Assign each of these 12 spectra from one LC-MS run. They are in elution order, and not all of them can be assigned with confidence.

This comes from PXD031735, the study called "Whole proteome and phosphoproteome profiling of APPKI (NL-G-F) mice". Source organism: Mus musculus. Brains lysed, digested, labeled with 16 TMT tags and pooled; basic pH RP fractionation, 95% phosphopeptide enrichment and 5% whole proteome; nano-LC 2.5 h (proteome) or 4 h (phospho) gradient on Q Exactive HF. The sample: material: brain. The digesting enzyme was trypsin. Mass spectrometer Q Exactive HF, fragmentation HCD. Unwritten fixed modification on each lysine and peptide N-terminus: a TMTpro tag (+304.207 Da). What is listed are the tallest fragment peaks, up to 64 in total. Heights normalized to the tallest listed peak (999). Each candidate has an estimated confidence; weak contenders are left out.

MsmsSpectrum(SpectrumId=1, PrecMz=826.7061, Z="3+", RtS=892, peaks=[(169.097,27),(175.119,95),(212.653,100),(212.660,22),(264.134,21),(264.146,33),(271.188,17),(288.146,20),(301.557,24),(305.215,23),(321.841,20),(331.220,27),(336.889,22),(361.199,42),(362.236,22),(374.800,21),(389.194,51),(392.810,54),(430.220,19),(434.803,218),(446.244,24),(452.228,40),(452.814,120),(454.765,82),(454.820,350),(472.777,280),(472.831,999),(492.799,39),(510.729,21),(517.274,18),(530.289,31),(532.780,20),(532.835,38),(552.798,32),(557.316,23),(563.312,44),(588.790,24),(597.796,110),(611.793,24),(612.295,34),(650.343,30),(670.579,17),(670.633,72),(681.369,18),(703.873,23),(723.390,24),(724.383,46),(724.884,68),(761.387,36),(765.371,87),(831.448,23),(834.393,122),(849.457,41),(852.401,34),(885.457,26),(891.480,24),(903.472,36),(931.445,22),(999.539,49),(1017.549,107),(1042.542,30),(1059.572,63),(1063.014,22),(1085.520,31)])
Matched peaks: y1 (175.119), y2 (331.220), y4 (557.316), b1 (362.236), b3 (563.312), b4 (650.343), b5 (765.371), y6-H3PO4 (723.390), y8-H3PO4 (891.480), y8-H3PO4^2 (446.244), y10-H3PO4 (1059.572), y10-H3PO4^2 (530.289), y14-H3PO4^2 (724.383), b6-H3PO4 (834.393), b7-H3PO4 (931.445), b9-H3PO4 (1085.520), b10-H3PO4^2 (611.793), cleaved tag (305.215), b10-H3PO4^2 isotope (612.295), y14-H3PO4^2 isotope (724.884)
Likeliest peptide: GSNSDS[+79.9663]PPGHPAPAPS[+79.9663]PERR as its M+1 isotope (0.99)
Calculated monoisotopic mass: 2476.0858 Da
Organism: Mus musculus

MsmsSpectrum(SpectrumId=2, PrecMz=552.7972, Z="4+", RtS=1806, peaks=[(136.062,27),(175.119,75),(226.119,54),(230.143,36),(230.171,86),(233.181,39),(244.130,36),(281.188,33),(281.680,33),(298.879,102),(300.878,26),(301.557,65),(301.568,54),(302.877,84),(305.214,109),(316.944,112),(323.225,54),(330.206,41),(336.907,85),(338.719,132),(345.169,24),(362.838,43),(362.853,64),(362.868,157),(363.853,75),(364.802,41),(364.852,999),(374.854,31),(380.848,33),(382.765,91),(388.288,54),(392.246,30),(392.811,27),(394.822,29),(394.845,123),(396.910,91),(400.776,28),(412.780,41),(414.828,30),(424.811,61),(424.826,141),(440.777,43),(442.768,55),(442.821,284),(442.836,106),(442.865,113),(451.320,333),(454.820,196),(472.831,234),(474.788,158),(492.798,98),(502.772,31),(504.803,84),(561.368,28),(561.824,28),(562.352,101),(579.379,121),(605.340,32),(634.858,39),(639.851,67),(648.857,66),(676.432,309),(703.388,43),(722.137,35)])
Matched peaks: y1 (451.320), y2 (579.379), y3 (676.432), y3^2 (338.719), b1 (392.246), b2^2 (412.780), y2-H2O (561.368), y2-NH3 (562.352), y2-NH3^2 (281.680), y3-NH3^2 (330.206), b4-H3PO4^2 (504.803), b5-H3PO4^2 (561.824), b6-H3PO4^2 (605.340), b7-H3PO4^2 (648.857), cleaved tag (305.214)
Likeliest peptide: SKS[+79.9663]DNSSHPQK as its M+1 isotope (0.75); else something unlisted (0.25)

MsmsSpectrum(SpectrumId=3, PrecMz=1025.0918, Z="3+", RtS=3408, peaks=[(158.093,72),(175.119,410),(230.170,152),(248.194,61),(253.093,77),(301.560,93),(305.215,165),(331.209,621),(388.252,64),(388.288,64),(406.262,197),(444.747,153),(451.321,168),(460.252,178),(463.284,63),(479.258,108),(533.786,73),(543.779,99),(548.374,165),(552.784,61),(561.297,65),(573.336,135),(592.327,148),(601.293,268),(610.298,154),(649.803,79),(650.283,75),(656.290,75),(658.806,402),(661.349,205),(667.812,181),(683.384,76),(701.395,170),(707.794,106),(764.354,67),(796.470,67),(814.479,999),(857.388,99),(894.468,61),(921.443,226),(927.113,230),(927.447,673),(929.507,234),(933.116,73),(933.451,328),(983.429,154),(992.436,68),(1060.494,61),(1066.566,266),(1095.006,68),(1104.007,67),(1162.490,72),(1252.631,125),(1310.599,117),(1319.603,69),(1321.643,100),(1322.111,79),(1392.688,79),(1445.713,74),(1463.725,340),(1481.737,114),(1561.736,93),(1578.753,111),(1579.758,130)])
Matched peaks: y1 (175.119), y3 (331.209), y4 (460.252), y5 (573.336), y6 (701.395), y7 (814.479), y8 (929.507), y9 (1066.566), y9^2 (533.786), y11 (1252.631), b1 (406.262), b2 (463.284), b3 (592.327), y1-NH3 (158.093), y6-H2O (683.384), y7-H2O (796.470), y12-H3PO4 (1321.643), y13-H3PO4 (1392.688), y14-H3PO4 (1463.725), y15-H3PO4 (1578.753), b4-H3PO4 (661.349), b6-H3PO4^2 (444.747), b9-H3PO4^2 (650.283), b10-H3PO4^2 (707.794), p-H3PO4^3 (992.436), internal-HD (253.093), cleaved tag (305.215), y15-H3PO4 isotope (1579.758)
Likeliest peptide: TGES[+79.9663]ARS[+79.9663]EDDAAS[+79.9663]GEHDIQIEGVR (0.90)
Calculated monoisotopic mass: 3072.2437 Da
Mass error: +3.2 ppm
Organism: Mus musculus

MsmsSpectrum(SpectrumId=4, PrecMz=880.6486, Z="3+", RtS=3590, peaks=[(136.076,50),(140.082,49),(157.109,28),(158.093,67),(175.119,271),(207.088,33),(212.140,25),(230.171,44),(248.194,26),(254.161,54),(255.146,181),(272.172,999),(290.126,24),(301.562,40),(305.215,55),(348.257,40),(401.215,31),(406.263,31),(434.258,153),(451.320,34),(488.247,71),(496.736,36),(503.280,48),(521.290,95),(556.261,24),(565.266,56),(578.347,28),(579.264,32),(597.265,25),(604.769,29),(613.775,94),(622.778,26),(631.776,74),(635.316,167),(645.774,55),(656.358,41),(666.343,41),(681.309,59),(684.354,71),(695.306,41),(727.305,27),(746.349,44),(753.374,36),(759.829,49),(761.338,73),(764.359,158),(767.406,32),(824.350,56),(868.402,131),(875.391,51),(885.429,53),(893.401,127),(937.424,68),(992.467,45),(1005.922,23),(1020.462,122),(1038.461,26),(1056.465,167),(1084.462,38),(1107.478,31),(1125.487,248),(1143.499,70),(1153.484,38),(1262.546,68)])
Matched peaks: y1 (175.119), y2 (272.172), y3 (401.215), y4 (488.247), y5 (635.316), y6 (764.359), y7 (893.401), y8 (1056.465), b1 (434.258), b2 (521.290), b3 (684.354), y1-H2O (157.109), y1-NH3 (158.093), y2-H2O (254.161), y2-NH3 (255.146), y6-H2O (746.349), y7-H2O (875.391), y8-H2O (1038.461), y9-H3PO4 (1125.487), y10-H3PO4 (1262.546), y10-H3PO4^2 (631.776), b2-H2O (503.280), b3-H2O (666.343), b4-H3PO4 (753.374), b5-H3PO4 (868.402), a1 (406.263), a3 (656.358), Imm-Y (136.076), cleaved tag (305.215)
Likeliest peptide: ESYS[+79.9663]DS[+79.9663]M[+15.9949]HS[+79.9663]YEEFSEPR (0.98)
Calculated monoisotopic mass: 2638.9174 Da
Mass error: +2.5 ppm
Organism: Mus musculus

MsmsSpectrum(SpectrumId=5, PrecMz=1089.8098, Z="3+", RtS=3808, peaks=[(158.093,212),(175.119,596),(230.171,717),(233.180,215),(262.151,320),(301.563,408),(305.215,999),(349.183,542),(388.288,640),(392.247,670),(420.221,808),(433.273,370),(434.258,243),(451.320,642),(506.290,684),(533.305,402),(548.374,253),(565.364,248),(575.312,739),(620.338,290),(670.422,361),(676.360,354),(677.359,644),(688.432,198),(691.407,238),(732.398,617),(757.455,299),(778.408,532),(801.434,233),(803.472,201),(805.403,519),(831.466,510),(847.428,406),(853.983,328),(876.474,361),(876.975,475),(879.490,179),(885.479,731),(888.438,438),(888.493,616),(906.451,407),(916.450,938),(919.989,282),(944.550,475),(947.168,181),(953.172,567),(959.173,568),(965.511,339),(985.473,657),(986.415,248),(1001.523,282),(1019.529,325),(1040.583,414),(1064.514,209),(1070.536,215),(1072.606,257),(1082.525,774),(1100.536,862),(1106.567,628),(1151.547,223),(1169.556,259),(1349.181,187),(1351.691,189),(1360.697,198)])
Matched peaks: y1 (175.119), y2 (262.151), y3 (349.183), y4 (420.221), y5 (533.305), y6 (620.338), y7 (677.359), y8 (778.408), b1 (392.247), b2 (506.290), y1-NH3 (158.093), y9-H3PO4 (847.428), b3-H3PO4 (575.312), b4-H3PO4 (676.360), b5-H3PO4 (805.403), b6-H3PO4 (906.451), b6-H2O (986.415), b7-H3PO4 (1019.529), b8-H3PO4 (1106.567), b11-H3PO4^2 (853.983), internal-SPAK (688.432), cleaved tag (305.215)
Likeliest peptide: SNS[+79.9663]TETLSPAKS[+79.9663]PSS[+79.9663]S[+79.9663]TGSIASSR (0.25); else SNS[+79.9663]TETLSPAKS[+79.9663]PS[+79.9663]SS[+79.9663]TGSIASSR (0.20); else SNS[+79.9663]TETLSPAKSPS[+79.9663]S[+79.9663]S[+79.9663]TGSIASSR (0.15); else SNST[+79.9663]ETLSPAKS[+79.9663]PSS[+79.9663]S[+79.9663]TGSIASSR (0.10); else something unlisted (0.30)
These differ only in where the modification sits.

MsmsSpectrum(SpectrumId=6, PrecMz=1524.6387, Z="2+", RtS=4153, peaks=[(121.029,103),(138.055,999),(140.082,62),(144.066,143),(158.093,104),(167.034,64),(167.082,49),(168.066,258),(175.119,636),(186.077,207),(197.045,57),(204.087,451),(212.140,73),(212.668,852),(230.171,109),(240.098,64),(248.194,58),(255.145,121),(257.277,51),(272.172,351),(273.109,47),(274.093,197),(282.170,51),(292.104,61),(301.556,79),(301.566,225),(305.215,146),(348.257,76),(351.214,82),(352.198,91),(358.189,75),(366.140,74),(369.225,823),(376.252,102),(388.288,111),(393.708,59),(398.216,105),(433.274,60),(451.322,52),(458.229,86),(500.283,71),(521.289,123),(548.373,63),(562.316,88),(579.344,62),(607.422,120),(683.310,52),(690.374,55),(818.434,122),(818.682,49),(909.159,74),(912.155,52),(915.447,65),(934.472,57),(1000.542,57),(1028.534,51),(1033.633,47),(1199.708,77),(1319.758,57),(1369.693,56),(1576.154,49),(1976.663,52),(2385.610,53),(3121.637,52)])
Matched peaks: y1 (175.119), y2 (272.172), y3 (369.225), b1 (376.252), b2 (433.274), b3 (562.316), b4 (690.374), b5 (818.434), y1-NH3 (158.093), y2-NH3 (255.145), y3-H2O (351.214), y3-NH3 (352.198), b7-H3PO4 (1000.542), a1 (348.257), cleaved tag (305.215)
Likeliest peptide: AGEQQLS[+79.9663]EPEDM[+15.9949]EMEAGDTDDPPR as its M+1 isotope (0.50); else AGEQQLS[+79.9663]EPEDMEM[+15.9949]EAGDTDDPPR as its M+1 isotope (0.40); else something unlisted (0.10)
These differ only in where the modification sits.
Organism: Mus musculus

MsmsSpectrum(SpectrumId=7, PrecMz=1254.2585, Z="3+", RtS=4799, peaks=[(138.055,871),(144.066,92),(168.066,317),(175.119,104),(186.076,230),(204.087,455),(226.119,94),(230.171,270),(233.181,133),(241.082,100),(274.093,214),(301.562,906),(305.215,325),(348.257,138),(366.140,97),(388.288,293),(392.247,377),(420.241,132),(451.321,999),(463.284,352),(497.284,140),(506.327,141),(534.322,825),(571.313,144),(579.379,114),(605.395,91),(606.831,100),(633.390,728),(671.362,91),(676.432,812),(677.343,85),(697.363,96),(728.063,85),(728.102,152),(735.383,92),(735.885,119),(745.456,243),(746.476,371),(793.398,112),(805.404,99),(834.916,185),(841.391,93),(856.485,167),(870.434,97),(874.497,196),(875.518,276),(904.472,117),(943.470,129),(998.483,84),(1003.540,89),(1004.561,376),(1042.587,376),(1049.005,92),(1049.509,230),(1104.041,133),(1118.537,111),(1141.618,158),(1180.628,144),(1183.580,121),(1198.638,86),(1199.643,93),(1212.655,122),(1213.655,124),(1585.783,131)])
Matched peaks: y1 (451.321), y2 (579.379), y3 (676.432), b1 (392.247), b2 (463.284), b3 (534.322), b4 (633.390), b5 (746.476), b6 (875.518), b7 (1004.561), b8 (1141.618), b8^2 (571.313), b9 (1212.655), b9^2 (606.831), b11^2 (735.383), y4-H3PO4 (745.456), y5-H3PO4 (874.497), y7-H3PO4 (1042.587), b16-H3PO4^2 (998.483), b17-H3PO4^2 (1049.005), a3 (506.327), a4 (605.395), internal-PQ (226.119), cleaved tag (305.215), b11^2 isotope (735.885), b17-H3PO4^2 isotope (1049.509), b9 isotope (1213.655)
Likeliest peptide: SAAVLEEHAQEDT[+79.9663]AQETHLSSPAES[+79.9663]PQK as its M+2 isotope (0.55); else SAAVLEEHAQEDTAQETHLSS[+79.9663]PAES[+79.9663]PQK as its M+2 isotope (0.25); else SAAVLEEHAQEDTAQET[+79.9663]HLSSPAES[+79.9663]PQK as its M+2 isotope (0.10); else SAAVLEEHAQEDTAQETHLS[+79.9663]SPAES[+79.9663]PQK as its M+2 isotope (0.10)
These differ only in where the modification sits.
Organism: Mus musculus

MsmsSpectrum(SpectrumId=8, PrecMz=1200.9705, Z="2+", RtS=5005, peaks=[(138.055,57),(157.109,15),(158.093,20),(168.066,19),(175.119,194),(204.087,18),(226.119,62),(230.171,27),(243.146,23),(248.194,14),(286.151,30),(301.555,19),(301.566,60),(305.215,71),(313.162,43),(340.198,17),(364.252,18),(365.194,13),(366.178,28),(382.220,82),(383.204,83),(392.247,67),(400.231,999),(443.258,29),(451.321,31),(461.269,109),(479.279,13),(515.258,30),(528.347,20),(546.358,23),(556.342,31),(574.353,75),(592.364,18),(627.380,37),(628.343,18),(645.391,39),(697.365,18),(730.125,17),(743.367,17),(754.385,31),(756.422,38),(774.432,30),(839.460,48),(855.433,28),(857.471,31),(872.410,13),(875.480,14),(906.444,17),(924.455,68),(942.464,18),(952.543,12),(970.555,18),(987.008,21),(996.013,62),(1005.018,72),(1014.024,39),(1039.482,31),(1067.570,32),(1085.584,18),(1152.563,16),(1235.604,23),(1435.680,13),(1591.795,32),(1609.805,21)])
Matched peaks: none made
Likeliest peptide: no reliable match

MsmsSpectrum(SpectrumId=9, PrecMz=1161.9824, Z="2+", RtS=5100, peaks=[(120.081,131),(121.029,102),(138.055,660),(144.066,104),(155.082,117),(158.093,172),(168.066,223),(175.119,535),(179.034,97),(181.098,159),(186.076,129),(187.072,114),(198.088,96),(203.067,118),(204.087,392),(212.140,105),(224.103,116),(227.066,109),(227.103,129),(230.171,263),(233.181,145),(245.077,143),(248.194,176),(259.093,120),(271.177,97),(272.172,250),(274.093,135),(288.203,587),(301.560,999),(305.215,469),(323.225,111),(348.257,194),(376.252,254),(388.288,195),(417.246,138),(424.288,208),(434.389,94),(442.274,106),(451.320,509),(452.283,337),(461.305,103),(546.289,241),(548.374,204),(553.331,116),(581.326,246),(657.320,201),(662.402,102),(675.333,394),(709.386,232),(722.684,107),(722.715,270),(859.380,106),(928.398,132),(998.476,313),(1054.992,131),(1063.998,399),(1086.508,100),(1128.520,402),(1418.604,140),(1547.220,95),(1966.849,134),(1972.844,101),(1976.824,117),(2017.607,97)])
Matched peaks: y1 (175.119), y2 (288.203), y3 (417.246), y4 (546.289), y5 (675.333), b1 (452.283), b2 (581.326), b3 (709.386), b6 (998.476), y1-NH3 (158.093), y2-NH3 (271.177), y5-H2O (657.320), y7-H3PO4 (859.380), a1 (424.288), a2 (553.331), Imm-F (120.081), cleaved tag (305.215)
Likeliest peptide: FEQSSDS[+79.9663]ISS[+79.9663]DEEELR as its M+1 isotope (0.50); else FEQSSDSIS[+79.9663]S[+79.9663]DEEELR as its M+1 isotope (0.20); else FEQSSDS[+79.9663]IS[+79.9663]SDEEELR as its M+1 isotope (0.10); else something unlisted (0.20)
These differ only in where the modification sits.
Organism: Mus musculus

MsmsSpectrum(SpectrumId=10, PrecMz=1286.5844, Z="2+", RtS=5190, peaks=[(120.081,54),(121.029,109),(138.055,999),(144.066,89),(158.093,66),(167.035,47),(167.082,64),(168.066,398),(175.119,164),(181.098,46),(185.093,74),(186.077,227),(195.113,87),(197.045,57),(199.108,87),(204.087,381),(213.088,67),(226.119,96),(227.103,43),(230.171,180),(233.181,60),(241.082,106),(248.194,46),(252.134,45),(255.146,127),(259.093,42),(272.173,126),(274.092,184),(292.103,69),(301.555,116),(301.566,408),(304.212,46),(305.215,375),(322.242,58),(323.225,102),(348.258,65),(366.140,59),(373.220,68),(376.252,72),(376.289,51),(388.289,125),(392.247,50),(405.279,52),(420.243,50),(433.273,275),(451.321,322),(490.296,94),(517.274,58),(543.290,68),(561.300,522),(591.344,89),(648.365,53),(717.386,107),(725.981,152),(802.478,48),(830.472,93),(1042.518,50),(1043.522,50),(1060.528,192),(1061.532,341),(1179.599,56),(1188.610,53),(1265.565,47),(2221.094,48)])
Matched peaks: y1 (175.119), y2 (272.173), y3 (373.220), y5 (561.300), y10 (1060.528), b1 (433.273), b2 (490.296), b3 (591.344), b4 (648.365), y1-NH3 (158.093), y2-NH3 (255.146), y5-H2O (543.290), y10-H2O (1042.518), b5-H3PO4 (717.386), b6-H3PO4 (830.472), a1 (405.279), cleaved tag (305.215), y10-H2O isotope (1043.522), y10 isotope (1061.532)
Likeliest peptide: QGTGS[+79.9663]LSESS[+79.9663]IPSISDTSTPR as its M+1 isotope (0.25); else QGTGS[+79.9663]LSES[+79.9663]SIPSISDTSTPR as its M+1 isotope (0.25); else QGTGS[+79.9663]LS[+79.9663]ESSIPSISDTSTPR as its M+1 isotope (0.20); else QGTGSLS[+79.9663]ESS[+79.9663]IPSISDTSTPR as its M+1 isotope (0.10); else something unlisted (0.20)
These differ only in where the modification sits.
Organism: Mus musculus

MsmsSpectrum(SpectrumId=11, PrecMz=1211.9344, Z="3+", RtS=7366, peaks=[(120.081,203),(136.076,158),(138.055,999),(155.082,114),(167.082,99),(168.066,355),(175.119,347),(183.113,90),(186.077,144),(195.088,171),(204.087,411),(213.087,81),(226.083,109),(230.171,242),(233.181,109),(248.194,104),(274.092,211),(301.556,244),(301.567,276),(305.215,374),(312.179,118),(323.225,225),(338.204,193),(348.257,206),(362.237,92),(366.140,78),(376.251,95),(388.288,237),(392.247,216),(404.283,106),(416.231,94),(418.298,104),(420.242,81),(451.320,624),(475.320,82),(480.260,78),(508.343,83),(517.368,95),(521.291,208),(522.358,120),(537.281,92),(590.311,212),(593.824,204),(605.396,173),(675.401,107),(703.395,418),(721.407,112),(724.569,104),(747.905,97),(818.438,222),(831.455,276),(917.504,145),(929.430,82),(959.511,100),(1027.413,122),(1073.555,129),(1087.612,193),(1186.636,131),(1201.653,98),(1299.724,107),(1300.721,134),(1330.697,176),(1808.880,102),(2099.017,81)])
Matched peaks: y1 (175.119), y7 (818.438), y8 (917.504), y10 (1087.612), y11 (1201.653), y12 (1330.697), y19 (2099.017), b1 (392.247), b2 (521.291), b5 (929.430), b3-H3PO4 (590.311), b4-H3PO4 (703.395), b5-H3PO4 (831.455), b6-H3PO4 (959.511), b7-H3PO4 (1073.555), b8-H3PO4 (1186.636), b9-H3PO4 (1299.724), Imm-F (120.081), Imm-Y (136.076), cleaved tag (305.215), b9-H3PO4 isotope (1300.721)
Likeliest peptide: SES[+79.9663]LQQNLLHGYAFSQDENGIVSQSEVIR as its M+1 isotope (0.90)
Calculated monoisotopic mass: 3631.7480 Da
Organism: Mus musculus

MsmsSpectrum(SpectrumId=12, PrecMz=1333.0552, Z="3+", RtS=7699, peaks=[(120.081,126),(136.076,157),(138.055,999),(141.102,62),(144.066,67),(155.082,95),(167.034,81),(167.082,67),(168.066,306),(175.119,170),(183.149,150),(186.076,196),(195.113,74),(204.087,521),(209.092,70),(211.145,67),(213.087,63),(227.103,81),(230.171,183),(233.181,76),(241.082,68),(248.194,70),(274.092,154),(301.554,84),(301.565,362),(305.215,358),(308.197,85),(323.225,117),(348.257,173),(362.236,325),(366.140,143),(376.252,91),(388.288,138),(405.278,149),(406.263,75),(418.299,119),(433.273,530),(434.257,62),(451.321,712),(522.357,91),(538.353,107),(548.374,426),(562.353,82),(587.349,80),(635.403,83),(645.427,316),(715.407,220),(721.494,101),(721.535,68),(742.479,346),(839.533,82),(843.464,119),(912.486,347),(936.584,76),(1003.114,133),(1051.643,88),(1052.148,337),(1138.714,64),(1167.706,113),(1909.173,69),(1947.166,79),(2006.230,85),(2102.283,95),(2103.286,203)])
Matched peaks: y1 (451.321), y2 (548.374), y3 (645.427), y4 (742.479), y5 (839.533), y6 (936.584), y17^2 (1003.114), y18 (2102.283), y18^2 (1051.643), b1 (362.236), b2 (433.273), b4 (587.349), b5 (715.407), b6 (843.464), b7-H3PO4 (912.486), a2 (405.278), internal-LPP (308.197), cleaved tag (305.215), y18^2 isotope (1052.148), y18 isotope (2103.286)
Likeliest peptide: GAPGQQS[+79.9663]PGGM[+15.9949]DSPLLPPPLPLLRPGGAPPPPPK as its M+2 isotope (0.85); else GAPGQQSPGGM[+15.9949]DS[+79.9663]PLLPPPLPLLRPGGAPPPPPK as its M+2 isotope (0.05)
These differ only in where the modification sits.
Calculated monoisotopic mass: 3994.1401 Da
Organism: Mus musculus